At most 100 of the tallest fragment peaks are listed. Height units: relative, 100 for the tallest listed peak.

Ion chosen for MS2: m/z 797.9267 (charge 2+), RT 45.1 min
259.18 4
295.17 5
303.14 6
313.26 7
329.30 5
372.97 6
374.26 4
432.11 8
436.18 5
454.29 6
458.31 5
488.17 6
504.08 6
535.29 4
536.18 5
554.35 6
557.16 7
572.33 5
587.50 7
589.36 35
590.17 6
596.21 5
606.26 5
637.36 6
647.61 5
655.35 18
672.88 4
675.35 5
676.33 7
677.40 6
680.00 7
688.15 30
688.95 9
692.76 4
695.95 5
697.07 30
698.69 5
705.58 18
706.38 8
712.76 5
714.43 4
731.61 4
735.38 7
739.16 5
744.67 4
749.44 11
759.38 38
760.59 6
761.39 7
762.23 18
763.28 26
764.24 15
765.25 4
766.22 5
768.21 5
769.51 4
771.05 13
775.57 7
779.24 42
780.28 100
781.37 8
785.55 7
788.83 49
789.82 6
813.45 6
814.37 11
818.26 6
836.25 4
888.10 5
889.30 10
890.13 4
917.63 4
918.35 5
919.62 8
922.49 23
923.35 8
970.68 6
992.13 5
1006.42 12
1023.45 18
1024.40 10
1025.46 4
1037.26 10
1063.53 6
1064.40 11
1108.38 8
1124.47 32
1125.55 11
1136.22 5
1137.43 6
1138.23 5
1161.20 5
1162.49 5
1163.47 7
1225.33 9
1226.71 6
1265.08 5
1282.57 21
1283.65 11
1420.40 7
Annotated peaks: y4 (488.17); y5 +T (589.36); y7 +AV (759.38); y8 +Y (922.49); y9 +T (1023.45); y10 +T (1124.47); y12 +GT (1282.57); y14++ +SQ (749.44); b8 (836.25); b10 +AV (1006.42); y13-H2O++ (697.07); b7-H2O (655.35); b8-H2O (818.26); b9-H2O (889.30); precursor-H2O++ (788.83); y5 isotope (590.17); b9-H2O isotope (890.13); y8 isotope (923.35); y9 isotope (1024.40); y10 isotope (1125.55); y12 isotope (1283.65)
Interpretation: PSQGTTTYAVTSILR [99%]
Modifications: none; Mass error: +1.6 ppm; Share of listed intensity explained: 35%; Cleavages seen: 8 of 14; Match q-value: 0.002; Termini: one end was not made by the enzyme; Order not fixed by the main ion series: S2-Q3, G4-T5, A9-V10, S12-R15

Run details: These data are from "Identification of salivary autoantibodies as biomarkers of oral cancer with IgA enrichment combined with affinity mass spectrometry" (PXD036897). Species: Homo sapiens. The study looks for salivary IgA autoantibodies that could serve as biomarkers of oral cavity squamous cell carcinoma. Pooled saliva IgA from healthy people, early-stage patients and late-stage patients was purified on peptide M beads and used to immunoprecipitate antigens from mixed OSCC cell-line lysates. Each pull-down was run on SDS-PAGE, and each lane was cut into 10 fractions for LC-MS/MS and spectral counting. Digest: trypsin. Instrument: LTQ Orbitrap XL (fragmentation by CID). Fragments were measured at unit resolution, so match them within 0.5 m/z.